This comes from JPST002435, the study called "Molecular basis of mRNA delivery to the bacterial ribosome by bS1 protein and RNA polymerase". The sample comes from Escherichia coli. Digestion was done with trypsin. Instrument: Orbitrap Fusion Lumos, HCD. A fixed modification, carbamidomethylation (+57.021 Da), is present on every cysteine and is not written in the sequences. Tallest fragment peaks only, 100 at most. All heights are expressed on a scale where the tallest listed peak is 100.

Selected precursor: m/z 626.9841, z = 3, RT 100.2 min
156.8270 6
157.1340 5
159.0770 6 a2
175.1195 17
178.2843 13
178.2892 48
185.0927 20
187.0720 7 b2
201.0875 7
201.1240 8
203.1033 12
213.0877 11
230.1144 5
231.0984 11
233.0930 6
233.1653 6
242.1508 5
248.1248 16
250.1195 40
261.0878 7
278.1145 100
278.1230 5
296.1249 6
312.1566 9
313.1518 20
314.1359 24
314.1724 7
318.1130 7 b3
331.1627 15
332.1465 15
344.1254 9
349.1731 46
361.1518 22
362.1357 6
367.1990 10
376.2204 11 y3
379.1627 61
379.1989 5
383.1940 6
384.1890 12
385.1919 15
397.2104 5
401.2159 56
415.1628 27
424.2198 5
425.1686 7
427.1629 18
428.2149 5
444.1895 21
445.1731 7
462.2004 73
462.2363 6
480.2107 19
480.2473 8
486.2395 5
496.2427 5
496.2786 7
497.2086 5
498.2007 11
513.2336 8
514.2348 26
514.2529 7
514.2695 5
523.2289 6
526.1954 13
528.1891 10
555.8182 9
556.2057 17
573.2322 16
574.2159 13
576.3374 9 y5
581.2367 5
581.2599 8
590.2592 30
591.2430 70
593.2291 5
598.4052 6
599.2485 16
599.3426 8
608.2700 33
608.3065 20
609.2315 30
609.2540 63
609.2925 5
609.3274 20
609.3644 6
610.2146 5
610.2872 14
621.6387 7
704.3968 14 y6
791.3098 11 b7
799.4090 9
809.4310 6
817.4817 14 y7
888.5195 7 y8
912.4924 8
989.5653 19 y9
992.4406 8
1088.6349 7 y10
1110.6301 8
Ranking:
* DAMMENVVTALQSITQK (prob. 0.90)
Calculated mass: 1877.9227 Da
Explained intensity: 7%
Bond coverage: 9 of 16
From protein: RNA-splicing ligase RtcB (rtcB, P46850)
Residues the ladder does not order: D1-A2, M4-V7, S13-I14, T15-K17